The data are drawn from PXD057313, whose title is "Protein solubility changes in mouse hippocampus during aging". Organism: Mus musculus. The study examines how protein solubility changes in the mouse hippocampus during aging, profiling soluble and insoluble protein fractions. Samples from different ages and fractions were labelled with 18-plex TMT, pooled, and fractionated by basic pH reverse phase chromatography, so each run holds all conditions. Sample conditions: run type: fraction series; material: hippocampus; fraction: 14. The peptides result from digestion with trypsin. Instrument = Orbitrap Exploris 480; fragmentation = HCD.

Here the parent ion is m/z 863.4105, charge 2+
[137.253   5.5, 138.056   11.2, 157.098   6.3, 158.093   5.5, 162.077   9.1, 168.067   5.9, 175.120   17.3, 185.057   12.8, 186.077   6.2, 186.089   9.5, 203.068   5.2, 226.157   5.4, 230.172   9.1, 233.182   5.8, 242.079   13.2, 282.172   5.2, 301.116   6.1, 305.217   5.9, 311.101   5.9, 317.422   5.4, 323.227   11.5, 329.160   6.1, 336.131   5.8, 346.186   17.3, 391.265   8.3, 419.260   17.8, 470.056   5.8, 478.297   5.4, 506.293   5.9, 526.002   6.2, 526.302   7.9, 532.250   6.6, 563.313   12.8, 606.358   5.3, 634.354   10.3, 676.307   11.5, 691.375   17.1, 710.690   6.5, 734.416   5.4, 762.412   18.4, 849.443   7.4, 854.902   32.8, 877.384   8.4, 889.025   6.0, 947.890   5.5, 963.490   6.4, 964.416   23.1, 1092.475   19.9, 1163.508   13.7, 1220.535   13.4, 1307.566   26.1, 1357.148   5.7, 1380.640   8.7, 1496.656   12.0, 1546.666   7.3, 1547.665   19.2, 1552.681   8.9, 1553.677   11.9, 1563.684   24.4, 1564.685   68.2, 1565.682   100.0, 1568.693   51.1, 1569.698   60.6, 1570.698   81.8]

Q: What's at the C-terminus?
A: The residue is arginine (R).

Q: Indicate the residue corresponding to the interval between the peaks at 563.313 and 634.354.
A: Measured gap 71.041 versus residue mass 71.037: a match to alanine (A).

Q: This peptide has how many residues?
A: Residue count: 17.

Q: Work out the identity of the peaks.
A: 175.120 y1; 346.186 y3; 532.250 y5; 676.307 y7; 877.384 y10; 964.416 y11; 1092.475 y13; 1163.508 y14; 1220.535 y15; 1307.566 y16; 419.260 b1; 506.293 b2; 563.313 b3; 634.354 b4; 691.375 b5; 762.412 b6; 849.443 b7; 963.490 b9; 1380.640 b14; 158.093 y1-NH3; 329.160 y3-NH3; 391.265 a1; 478.297 a2; 606.358 a4; 734.416 a6; 854.902 p-NH3²⁺; 186.089 int. GAG; 301.116 int. GEN; 305.217 whole tag

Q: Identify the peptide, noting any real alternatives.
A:
1. (tmtpro)-NSGAGASGGSGSGENGR	confident, 99%